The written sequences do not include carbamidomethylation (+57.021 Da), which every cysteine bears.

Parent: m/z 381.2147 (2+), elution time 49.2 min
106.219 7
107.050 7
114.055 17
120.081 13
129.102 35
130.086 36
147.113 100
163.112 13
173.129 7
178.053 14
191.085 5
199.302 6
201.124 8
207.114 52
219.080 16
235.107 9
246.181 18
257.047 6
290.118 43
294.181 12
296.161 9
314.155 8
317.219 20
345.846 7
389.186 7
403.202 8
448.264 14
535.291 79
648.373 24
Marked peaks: 147.113 y1, 246.181 y2, 317.219 y3, 448.264 y4, 535.291 y5, 648.373 y6, 114.055 b1, 129.102 y1-18, 130.086 y1-17, 296.161 b3-18, 173.129 int(LS-28), 191.085 int(SM-28), 201.124 int(LS), 219.080 int(SM), 290.118 int(SMA), 389.186 int(SMAV), 403.202 int(LSMA)
Best match: (ac)-ALSMAVK
Probability: 99%
Molecular formula: C33H60N8O10S
Calculated mass: 760.4153 Da
Backbone bonds with an ion: 6 of 6
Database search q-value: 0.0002
Residues the ladder does not order: none

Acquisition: The proteins had been digested by trypsin. Spectra from Q Exactive, fragmentation method HCD.